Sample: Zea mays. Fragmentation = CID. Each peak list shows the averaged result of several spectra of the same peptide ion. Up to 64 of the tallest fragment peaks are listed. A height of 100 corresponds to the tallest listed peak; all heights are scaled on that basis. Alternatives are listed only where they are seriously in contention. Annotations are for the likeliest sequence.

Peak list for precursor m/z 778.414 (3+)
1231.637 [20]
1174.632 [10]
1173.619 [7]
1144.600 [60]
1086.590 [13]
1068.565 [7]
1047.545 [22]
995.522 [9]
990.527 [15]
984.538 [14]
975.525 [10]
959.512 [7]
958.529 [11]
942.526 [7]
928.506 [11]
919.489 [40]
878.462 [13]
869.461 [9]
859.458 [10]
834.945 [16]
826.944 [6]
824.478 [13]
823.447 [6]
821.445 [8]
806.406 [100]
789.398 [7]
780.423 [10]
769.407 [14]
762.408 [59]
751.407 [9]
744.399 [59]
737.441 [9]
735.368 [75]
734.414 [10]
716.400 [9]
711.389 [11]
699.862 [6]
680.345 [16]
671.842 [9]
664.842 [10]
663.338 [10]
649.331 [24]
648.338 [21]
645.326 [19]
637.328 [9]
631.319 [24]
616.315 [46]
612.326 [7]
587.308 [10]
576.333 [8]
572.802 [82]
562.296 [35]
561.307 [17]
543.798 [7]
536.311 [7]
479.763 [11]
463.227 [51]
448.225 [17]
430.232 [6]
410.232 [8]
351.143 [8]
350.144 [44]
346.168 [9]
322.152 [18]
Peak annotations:
448.225,y3
561.307,y4
648.338,y5
735.368,y6
806.406,y7
919.489,y8
990.527,y9
1047.545,y10
1144.600,y11
572.802,y11²⁺
1231.637,y12
616.315,y12²⁺
680.345,y13²⁺
350.144,b2
463.227,b3
562.296,b4
649.331,b5
762.408,b6
631.319,b5-H2O
744.399,b6-H2O
322.152,a2
734.414,a6
410.232,internal PGAIA
351.143,b2+i
Peptide candidates:
  YWIVSLP[Oxidation]VQSPGAIASSLWSR | 90%
  YWIVSLPVQSP[Oxidation]GAIASSLWSR | 5%
Modified residues: oxidation on P7
Molecular formula: C109H165N27O30
Bond coverage: 16 of 20
Residues whose order the peaks leave open: Y1-W2, P7-V8, W19-R21